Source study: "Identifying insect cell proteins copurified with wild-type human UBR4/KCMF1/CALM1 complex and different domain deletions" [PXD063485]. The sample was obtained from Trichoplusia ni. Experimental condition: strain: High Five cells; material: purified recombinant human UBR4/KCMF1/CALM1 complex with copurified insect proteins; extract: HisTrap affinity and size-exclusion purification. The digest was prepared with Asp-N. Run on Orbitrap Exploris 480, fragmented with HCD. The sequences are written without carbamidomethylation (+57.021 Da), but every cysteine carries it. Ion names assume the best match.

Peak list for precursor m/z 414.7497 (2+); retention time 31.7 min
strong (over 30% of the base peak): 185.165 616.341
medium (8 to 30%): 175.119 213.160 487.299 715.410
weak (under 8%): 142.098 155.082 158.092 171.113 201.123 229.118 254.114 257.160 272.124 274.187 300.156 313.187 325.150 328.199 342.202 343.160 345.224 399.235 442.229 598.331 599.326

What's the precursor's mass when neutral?
827.485 Da. Working: subtract the proton mass 1.00728 from the m/z, then multiply by 2.

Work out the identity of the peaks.
616.341: y(6); 185.165: a(2); 487.299: y(5); 715.410: y(7); 213.160: b(2); 175.119: y(1); 598.331: y(6)-H2O; 345.224: y(3); 257.160: y(2)-NH3; 201.123: int. VE-CO; 343.160: int. EAAA; 274.187: y(2); 229.118: int. VE; 272.124: int. EAA; 328.199: y(3)-NH3; 158.092: y(1)-NH3; 300.156: int. VEA; 399.235: y(4)-NH3; 342.202: b(3); 254.114: int. EAA-H2O; 313.187: int. AAAV; 171.113: int. AV

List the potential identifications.
IVEAAAVR
Estimated probability: 0.99